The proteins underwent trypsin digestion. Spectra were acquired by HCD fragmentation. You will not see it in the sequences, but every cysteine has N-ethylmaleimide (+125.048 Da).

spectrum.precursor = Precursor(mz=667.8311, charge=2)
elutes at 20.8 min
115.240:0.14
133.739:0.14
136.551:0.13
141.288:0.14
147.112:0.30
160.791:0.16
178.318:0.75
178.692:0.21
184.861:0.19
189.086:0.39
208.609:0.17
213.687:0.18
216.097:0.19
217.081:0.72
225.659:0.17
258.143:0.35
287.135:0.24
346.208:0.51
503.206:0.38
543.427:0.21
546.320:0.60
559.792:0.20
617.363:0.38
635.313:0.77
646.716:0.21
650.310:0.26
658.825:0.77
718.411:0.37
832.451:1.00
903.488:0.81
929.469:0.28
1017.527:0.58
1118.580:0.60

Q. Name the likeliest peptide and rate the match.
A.
#1 SETNANTASLAQK (confidence 99%)

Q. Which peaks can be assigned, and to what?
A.
147.112	y1
346.208	y3
546.320	y5
617.363	y6
718.411	y7
832.451	y8
903.488	y9
1017.527	y10
1118.580	y11
559.792	y11(2+)
217.081	b2
503.206	b5
258.143	y2-NH3
189.086	a2
658.825	precursor-H2O(2+)
216.097	int. TN
287.135	int. TNA

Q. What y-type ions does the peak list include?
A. y1, y3, y5, y6, y7, y8, y9, y10 and y11.

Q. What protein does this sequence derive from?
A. RHTO0S17e01574g1_1 (RHTO0S_17e01574g, A0A061BG53, Rhodotorula toruloides), residues 575 to 587 (not unique: other genes encoding it, 2).